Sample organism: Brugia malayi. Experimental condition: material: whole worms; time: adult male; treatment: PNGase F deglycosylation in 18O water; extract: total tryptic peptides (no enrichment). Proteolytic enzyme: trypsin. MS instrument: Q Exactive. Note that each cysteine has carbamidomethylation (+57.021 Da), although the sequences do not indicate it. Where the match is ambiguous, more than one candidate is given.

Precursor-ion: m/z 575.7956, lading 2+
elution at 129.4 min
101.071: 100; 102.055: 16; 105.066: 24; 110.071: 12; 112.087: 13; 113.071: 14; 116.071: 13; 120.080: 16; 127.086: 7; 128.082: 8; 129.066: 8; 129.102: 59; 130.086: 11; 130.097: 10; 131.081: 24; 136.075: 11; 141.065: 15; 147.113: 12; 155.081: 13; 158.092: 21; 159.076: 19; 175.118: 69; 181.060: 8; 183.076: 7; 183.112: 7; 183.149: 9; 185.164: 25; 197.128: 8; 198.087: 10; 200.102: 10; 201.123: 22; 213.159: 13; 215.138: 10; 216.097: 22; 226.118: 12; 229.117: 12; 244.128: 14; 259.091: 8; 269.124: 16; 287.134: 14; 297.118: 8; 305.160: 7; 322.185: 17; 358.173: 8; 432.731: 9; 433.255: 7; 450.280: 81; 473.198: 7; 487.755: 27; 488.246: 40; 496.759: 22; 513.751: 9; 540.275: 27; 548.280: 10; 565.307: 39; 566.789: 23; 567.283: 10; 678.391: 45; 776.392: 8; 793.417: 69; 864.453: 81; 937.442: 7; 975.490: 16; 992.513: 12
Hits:
1. ASQADIDKFR (0.99)
PTMs: none; Formula: C49H79N15O17; Theoretical neutral mass: 1149.5778 Da; Precursor mass error: -1.0 ppm; Share of listed intensity explained: 73%; Bonds covered: 9 of 9; Source protein: Phosphoglycerate kinase (bma-pgk-1, A0A0H5S3P5); Species: Brugia malayi
Ions assigned: 101.071 (immonium Q), 112.087 (immonium R-NH3), 120.080 (immonium F), 131.081 (a2), 141.065 (b2-H2O), 158.092 (y1-NH3), 159.076 (b2), 175.118 (y1), 198.087 (internal-SQ-H2O), 200.102 (internal-QA), 201.123 (internal-DI-CO), 216.097 (internal-SQ), 229.117 (internal-DI), 244.128 (internal-DK), 269.124 (b3-H2O), 287.134 (b3), 305.160 (y2-NH3), 322.185 (y2), 358.173 (b4), 432.731 (y7^2+), 433.255 (y3-NH3), 450.280 (y3), 473.198 (b5), 487.755 (y8-H2O^2+), 488.246 (y8-NH3^2+), 496.759 (y8^2+), 540.275 (y9^2+), 548.280 (y4-NH3), 565.307 (y4), 566.789 (precursor-H2O^2+), 567.283 (precursor-NH3^2+), 678.391 (y5), 776.392 (y6-NH3), 793.417 (y6), 864.453 (y7), 975.490 (y8-NH3), 992.513 (y8)